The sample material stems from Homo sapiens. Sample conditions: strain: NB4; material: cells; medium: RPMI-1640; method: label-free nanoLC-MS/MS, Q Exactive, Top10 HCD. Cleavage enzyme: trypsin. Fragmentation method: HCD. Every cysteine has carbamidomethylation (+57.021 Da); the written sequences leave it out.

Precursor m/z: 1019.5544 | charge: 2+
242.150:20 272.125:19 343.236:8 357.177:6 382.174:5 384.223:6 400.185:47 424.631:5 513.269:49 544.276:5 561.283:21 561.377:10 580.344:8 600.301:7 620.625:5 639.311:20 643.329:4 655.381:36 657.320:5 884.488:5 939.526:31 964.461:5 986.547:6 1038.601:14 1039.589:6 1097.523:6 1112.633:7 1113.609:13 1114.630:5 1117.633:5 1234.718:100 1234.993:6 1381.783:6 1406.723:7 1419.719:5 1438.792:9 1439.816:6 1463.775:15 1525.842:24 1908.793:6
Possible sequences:
#1 (+43.01)-DLQLSGFPVVGNLPSQPVK | confident, 99%
PTMs: carbamylation on the N-terminus
Explained intensity: 75%
Bonds covered: 10 of 18
From protein: Vasculin (GPBP1, Q86WP2)
Protein positions: 182-200
Species: Homo sapiens
Observed mass: 2037.094 Da
Ion assignments: 343.236 y(3), 655.381 y(6), 939.526 y(9), 1038.601 y(10), 1234.718 y(12), 1381.783 y(13), 1438.792 y(14), 1525.842 y(15), 272.125 b(2), 400.185 b(3), 513.269 b(4), 600.301 b(5), 657.320 b(6), 382.174 b(3)-H2O, 639.311 b(6)-H2O, 1463.775 b(14)-NH3, 242.150 int. LQ, 384.223 int. VGNL, 580.344 int. PVVGNL